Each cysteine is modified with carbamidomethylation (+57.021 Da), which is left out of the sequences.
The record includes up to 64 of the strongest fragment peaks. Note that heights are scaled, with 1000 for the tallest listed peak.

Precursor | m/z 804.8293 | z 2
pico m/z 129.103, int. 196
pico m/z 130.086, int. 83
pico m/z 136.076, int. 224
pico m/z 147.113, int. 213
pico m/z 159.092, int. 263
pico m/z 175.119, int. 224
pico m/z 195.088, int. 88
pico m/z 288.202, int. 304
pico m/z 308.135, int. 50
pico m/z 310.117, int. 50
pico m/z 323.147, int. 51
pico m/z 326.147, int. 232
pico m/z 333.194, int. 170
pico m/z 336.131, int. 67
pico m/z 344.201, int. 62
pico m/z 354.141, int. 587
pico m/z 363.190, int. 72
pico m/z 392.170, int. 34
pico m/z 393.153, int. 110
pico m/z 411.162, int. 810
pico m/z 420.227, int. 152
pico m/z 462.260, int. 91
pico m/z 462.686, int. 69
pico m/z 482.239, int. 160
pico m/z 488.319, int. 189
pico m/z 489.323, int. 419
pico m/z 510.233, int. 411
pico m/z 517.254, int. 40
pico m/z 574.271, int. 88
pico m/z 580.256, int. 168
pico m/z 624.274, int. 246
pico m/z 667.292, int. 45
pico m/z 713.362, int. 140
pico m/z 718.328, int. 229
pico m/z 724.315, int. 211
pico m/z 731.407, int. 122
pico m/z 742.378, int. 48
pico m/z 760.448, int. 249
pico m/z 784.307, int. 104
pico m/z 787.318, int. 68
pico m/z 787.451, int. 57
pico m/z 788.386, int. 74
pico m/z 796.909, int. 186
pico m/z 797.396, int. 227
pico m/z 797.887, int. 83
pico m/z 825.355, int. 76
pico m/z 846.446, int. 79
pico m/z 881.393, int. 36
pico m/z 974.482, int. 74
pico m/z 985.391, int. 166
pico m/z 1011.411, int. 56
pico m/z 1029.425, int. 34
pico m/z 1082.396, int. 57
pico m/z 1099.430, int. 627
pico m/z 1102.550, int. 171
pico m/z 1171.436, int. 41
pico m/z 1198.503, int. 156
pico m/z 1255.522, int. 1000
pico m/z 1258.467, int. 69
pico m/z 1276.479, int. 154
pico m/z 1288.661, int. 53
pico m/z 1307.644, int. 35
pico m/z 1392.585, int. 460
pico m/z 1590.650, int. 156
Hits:
#1 [Formyl]-STHGVNCTGSCSWK (80%)
#2 S[Formyl]THGVNCTGSCSWK (10%)
The peaks do not settle the modification site.
Neutral mass: 1607.644 Da
Fragment matches (best match): 129.103 y1-H2O; 130.086 y1-NH3; 147.113 y1; 159.092 immonium W; 195.088 int(HG); 326.147 a3; 333.194 y2; 336.131 b3-H2O; 354.141 b3; 393.153 b4-H2O; 411.162 b4; 420.227 y3; 462.686 b9-H2O++; 482.239 a5; 510.233 b5; 580.256 y4; 624.274 b6; 667.292 y5; 724.315 y6; 784.307 b7; 825.355 y7; 985.391 y8; 1011.411 b10-H2O; 1082.396 y9-NH3; 1099.430 y9; 1171.436 b11-H2O; 1198.503 y10; 1255.522 y11; 1258.467 b12-H2O; 1276.479 b12; 1392.585 y12

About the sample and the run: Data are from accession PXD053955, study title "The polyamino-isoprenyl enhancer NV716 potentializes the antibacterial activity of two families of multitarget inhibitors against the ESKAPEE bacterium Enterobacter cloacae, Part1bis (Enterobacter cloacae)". Biological source: Enterobacter cloacae. The sample: strain: ATCC 23355; material: cell lysate; extract: streptavidin enrichment of click-labelled proteins. Peptides were generated by digestion with trypsin. The peptides were measured on Q Exactive Plus. Fragments with a clear isotope pattern were recalculated as singly charged ions.